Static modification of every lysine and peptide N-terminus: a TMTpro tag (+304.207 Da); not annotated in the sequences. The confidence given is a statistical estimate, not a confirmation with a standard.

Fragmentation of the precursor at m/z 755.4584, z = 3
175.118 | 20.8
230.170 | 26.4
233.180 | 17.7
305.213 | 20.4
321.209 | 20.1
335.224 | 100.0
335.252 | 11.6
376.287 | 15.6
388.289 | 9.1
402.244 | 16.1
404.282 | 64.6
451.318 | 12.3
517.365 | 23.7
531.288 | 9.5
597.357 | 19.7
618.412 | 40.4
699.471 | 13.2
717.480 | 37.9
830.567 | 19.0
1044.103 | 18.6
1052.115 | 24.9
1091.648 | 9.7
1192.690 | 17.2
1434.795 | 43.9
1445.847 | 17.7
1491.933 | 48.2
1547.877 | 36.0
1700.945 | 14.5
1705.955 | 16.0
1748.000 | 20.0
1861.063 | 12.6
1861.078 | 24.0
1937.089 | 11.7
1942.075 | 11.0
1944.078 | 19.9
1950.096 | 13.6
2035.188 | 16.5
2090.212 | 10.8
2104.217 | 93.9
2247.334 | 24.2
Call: VLTVINQTQKENLR (confident, 99%)
Mods: only the fixed ones | Chemical formula: C87[13C]14H176N24[15N]4O29 | Theoretical neutral mass: 2263.3509 Da | Error: +1.1 ppm | Matched intensity: 43% | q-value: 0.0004 | Measured neutral mass: 2263.353 Da
Assigned peaks:
y1 175.118
y3 402.244
y4 531.288
y6 1091.648
y7 1192.690
y9 1434.795
y10 1547.877
y12 1748.000
y13 1861.078
b1 404.282
b2 517.365
b3 618.412
b4 717.480
b5 830.567
b4-H2O 699.471
a1 376.287
tag ion 305.213

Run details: Taxon: Mus musculus. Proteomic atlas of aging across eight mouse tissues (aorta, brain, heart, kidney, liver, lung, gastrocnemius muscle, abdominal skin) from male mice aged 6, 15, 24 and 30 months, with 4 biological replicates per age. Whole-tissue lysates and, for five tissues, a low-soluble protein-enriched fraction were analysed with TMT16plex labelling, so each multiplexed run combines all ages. Recorded for this sample: strain: C57BL/6J; genotype: wild type; mixed in run: ages 6, 15, 24 and 30 months. Enzyme: trypsin. Spectra from Orbitrap Fusion Lumos.